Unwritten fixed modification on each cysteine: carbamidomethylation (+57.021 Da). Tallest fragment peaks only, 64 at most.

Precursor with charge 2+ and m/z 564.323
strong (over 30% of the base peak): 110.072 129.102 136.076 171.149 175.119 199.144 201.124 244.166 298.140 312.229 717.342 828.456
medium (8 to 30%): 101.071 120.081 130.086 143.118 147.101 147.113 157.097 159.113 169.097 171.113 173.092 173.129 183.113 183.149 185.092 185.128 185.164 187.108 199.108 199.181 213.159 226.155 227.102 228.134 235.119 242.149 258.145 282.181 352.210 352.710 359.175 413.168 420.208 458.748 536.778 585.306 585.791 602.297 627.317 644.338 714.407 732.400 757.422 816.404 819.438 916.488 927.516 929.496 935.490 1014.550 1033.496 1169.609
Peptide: LSVALNSAQPK (prob. 90%)
Modifications: none
Elemental formula: C49H86N14O16
Calculated mass: 1126.6346 Da
Cleavages seen: 7 of 10
Measured neutral mass: 1126.631 Da
Explained peaks:
101.07,Q immonium
129.10,y1-H2O
130.09,y1-NH3
147.11,y1
173.13,a2
183.11,b2-H2O
201.12,b2
226.16,y2-H2O
244.17,y2
282.18,b3-H2O
627.32,y6-NH3
644.34,y6
757.42,y7
828.46,y8
927.52,y9
1014.55,y10
Likely also present: VVLVPAEDASK, 2+, precursor 564.32. Ions: b2 199.14, b3 312.23, y4 420.21, y7 717.34, y9 929.50

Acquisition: The biological material was derived from Chlamydomonas reinhardtii. The study asks how different transition zone proteins control the protein composition of cilia in Chlamydomonas reinhardtii. Cilia were isolated from wild type and three transition zone mutants (tctn1, cep290, nphp4) and profiled by label-free proteomics. Sample conditions: strain: 21gr (CC-1690, mt+); genotype: wild type; material: cilia. Digestion was done with trypsin. Instrument: Q Exactive HF (fragmentation by HCD).